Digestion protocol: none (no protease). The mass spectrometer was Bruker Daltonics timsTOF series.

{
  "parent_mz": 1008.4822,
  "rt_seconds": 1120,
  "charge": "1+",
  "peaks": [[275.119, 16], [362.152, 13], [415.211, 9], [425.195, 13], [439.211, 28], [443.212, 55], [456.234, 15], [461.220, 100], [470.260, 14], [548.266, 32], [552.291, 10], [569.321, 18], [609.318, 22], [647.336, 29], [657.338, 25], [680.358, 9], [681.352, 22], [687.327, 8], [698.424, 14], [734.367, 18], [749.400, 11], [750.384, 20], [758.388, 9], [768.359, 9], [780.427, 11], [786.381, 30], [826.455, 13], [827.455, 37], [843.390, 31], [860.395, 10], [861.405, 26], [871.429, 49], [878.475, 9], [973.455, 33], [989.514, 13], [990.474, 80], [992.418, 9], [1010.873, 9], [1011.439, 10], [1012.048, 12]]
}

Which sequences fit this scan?
HHSVPVEGF
Chance of being right: 0.99

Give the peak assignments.
b2	275.119
b3	362.152
b4-H2O	443.212
b4	461.220
y5	548.266
y6	647.336
b6	657.338
y7	734.367
a7	758.388
b7-H2O	768.359
b7	786.381
b8	843.390
y8	871.429
prec-H2O	990.474
Further peaks fit a co-eluting peptide: EVVAGIKEY (1+), giving y3 439.211, b5 456.234, y4 552.291, b6 569.321, y5 609.318, y6 680.358, b8 826.455